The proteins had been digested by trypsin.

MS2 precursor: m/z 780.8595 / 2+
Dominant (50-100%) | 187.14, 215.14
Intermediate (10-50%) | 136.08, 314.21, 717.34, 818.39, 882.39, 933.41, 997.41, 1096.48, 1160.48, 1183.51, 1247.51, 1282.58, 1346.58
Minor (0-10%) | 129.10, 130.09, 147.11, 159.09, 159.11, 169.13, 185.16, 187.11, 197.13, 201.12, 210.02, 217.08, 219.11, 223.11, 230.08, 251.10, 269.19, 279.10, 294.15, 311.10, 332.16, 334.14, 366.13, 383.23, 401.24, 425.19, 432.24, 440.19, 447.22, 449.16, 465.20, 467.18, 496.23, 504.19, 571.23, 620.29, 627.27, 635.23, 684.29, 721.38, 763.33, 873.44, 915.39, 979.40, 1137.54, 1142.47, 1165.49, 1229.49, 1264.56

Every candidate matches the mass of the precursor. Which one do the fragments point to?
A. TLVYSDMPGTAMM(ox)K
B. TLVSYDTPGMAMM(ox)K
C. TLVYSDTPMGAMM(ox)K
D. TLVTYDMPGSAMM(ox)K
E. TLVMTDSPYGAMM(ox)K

TLVSYDTPGMAMM(ox)K, option B. Matched fragment ions of the b and y series: 10 for A, 14 for B, 11 for C, 8 for D and 8 for E.

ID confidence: 0.90
Next best: TLVSYDTPGMAM(ox)MK, probability 0.05
Peaks accounted for (best match): 129.10 = y1-H2O, 130.09 = y1-NH3, 136.08 = immonium Y, 147.11 = y1, 159.11 = int VS-CO, 187.11 = int VS, 187.14 = a2, 197.13 = b2-H2O, 215.14 = b2, 217.08 = int DT, 223.11 = int SY-CO, 251.10 = int SY, 279.10 = int YD, 294.15 = y2, 314.21 = b3, 366.13 = int SYD, 383.23 = b4-H2O, 401.24 = b4, 425.19 = y3, 465.20 = int VSYD, 467.18 = int SYDT, 496.23 = y4, 620.29 = y6-CH4SO, 627.27 = y5, 635.23 = int PGMAMM(ox), 684.29 = y6, 717.34 = y7-CH4SO, 818.39 = y8-CH4SO, 882.39 = y8, 933.41 = y9-CH4SO, 979.40 = y9-H2O, 997.41 = y9, 1096.48 = y10-CH4SO, 1142.47 = y10-H2O, 1160.48 = y10, 1183.51 = y11-CH4SO, 1247.51 = y11, 1282.58 = y12-CH4SO, 1346.58 = y12